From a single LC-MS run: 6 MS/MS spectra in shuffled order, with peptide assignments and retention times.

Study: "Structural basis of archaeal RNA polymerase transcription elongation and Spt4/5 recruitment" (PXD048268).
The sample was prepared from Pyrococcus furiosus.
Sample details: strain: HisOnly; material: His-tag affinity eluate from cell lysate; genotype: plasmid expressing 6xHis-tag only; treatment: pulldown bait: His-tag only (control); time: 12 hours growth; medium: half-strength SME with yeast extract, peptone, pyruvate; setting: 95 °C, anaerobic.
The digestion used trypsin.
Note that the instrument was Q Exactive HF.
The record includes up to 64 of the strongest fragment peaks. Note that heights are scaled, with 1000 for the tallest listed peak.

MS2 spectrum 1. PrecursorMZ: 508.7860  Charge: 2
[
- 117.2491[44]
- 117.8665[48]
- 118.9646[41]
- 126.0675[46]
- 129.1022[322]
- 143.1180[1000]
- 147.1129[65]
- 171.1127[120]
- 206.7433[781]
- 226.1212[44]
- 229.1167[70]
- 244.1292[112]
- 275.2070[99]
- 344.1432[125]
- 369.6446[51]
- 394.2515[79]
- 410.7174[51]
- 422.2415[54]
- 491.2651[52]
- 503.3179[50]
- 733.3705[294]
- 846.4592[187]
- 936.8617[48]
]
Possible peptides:
#1 GILDDIDKK (almost certain, 99%)
Annotated peaks: y1-H2O at 129.1022; a2 at 143.1180; y1 at 147.1129; b2 at 171.1127; int(LD) at 229.1167; int(DK) at 244.1292; y2 at 275.2070; int(LDD) at 344.1432; y4 at 503.3179; y6 at 733.3705; y7 at 846.4592
tR = 28.9 min

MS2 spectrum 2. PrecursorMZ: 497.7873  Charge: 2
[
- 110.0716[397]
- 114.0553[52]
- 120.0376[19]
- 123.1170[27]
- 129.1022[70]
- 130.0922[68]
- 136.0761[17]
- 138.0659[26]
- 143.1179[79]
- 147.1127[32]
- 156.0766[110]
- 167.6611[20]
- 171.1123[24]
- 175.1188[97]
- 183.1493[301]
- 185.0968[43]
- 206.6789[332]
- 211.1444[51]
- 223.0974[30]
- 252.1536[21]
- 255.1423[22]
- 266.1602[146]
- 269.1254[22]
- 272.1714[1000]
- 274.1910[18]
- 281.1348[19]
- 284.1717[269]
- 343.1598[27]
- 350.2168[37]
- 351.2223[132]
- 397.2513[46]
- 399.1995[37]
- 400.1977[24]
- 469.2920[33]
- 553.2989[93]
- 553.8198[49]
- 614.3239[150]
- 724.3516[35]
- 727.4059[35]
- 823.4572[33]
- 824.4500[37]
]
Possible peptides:
#1 VAPIGGIDPR (almost certain, 99%)
Annotated peaks: a2 at 143.1179; b2 at 171.1123; y1 at 175.1188; y2-NH3 at 255.1423; y2 at 272.1714; int(GGID) at 343.1598; int(PIGGID) at 553.2989; y6 at 614.3239; y7 at 727.4059; y8 at 824.4500
tR = 26.9 min

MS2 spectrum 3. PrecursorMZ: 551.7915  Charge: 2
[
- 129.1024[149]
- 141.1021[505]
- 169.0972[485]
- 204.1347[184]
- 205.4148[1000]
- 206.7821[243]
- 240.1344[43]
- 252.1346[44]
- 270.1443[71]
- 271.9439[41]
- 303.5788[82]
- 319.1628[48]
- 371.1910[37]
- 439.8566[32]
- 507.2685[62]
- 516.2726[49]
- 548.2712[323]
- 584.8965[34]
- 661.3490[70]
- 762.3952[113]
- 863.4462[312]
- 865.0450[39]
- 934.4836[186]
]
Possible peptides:
#1 APATTITQDGK (almost certain, 99%)
Annotated peaks: y1-H2O at 129.1024; a2 at 141.1021; b2 at 169.0972; y2 at 204.1347; b3 at 240.1344; int(PAT-H2O) at 252.1346; int(PAT) at 270.1443; y3 at 319.1628; int(PATT) at 371.1910; y10-H2O²⁺ at 507.2685; y10²⁺ at 516.2726; y5 at 548.2712; y6 at 661.3490; y7 at 762.3952; y8 at 863.4462; y9 at 934.4836
tR = 15.7 min

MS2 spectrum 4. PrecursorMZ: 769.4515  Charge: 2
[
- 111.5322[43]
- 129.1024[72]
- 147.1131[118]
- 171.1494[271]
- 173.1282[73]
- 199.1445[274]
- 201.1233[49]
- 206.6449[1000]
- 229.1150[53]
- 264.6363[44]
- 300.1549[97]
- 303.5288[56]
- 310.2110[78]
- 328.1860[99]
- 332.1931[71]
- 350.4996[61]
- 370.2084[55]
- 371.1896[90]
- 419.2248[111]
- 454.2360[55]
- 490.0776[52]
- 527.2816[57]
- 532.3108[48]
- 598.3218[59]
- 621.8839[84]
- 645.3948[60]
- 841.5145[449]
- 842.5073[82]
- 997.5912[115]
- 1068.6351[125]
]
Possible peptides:
#1 VVEAAAGVPVLLSGGAK (almost certain, 99%)
Annotated peaks: y1-H2O at 129.1024; y1 at 147.1131; a2 at 171.1494; b2 at 199.1445; y2-NH3 at 201.1233; int(VEA) at 300.1549; int(PVL) at 310.2110; b3 at 328.1860; y4 at 332.1931; int(VEAA) at 371.1896; y5 at 419.2248; y6 at 532.3108; b7 at 598.3218; y7 at 645.3948; y9 at 841.5145; y12 at 1068.6351
tR = 39.8 min

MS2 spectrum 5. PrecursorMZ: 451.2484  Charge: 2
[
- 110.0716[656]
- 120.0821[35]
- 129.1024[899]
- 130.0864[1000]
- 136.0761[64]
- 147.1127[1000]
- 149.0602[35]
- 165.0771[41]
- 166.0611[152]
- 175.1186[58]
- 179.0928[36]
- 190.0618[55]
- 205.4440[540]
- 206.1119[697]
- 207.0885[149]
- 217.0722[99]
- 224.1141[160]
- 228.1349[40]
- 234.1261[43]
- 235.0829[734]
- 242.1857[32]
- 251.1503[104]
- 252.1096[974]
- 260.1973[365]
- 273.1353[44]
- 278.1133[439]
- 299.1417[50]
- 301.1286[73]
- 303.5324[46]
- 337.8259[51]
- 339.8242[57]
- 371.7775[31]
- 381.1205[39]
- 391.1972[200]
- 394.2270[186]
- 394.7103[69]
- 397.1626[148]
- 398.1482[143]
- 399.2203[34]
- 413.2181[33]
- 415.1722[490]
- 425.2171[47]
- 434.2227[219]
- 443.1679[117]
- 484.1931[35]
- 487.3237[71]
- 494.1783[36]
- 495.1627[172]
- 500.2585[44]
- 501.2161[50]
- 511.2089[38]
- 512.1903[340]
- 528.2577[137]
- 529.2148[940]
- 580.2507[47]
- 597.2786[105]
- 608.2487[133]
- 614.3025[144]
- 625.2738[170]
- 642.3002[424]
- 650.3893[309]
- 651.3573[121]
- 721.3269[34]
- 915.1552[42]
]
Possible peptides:
#1 NHYNILK (almost certain, 99%)
Annotated peaks: imm H at 110.0716; y1-H2O at 129.1024; y1-NH3 at 130.0864; imm Y at 136.0761; y1 at 147.1127; a2 at 224.1141; int(NI) at 228.1349; b2-NH3 at 235.0829; y2-H2O at 242.1857; b2 at 252.1096; y2 at 260.1973; int(HY-CO) at 273.1353; int(YN) at 278.1133; int(HY) at 301.1286; int(YNI) at 391.1972; y6²⁺ at 394.2270; b3-H2O at 397.1626; b3-NH3 at 398.1482; b3 at 415.1722; y4 at 487.3237; b4-H2O at 511.2089; b4-NH3 at 512.1903; int(HYNI) at 528.2577; b4 at 529.2148; a5 at 614.3025; b5-NH3 at 625.2738; b5 at 642.3002; y5 at 650.3893
tR = 19.4 min

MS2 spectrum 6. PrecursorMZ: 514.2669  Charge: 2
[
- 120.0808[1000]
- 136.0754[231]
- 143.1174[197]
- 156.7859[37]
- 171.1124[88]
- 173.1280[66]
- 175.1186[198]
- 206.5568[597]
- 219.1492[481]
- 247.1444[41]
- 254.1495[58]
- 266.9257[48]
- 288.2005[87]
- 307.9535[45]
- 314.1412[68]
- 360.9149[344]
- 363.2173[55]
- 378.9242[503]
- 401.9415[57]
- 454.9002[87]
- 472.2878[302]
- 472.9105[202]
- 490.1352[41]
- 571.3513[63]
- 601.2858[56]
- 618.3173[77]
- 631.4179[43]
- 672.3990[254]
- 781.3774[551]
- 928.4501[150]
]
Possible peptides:
#1 VFYNSELR (almost certain, 99%)
Annotated peaks: imm F at 120.0808; imm Y at 136.0754; y1 at 175.1186; a2 at 219.1492; b2 at 247.1444; y2 at 288.2005; y5-NH3 at 601.2858; y5 at 618.3173; y6 at 781.3774; y7 at 928.4501
tR = 26.0 min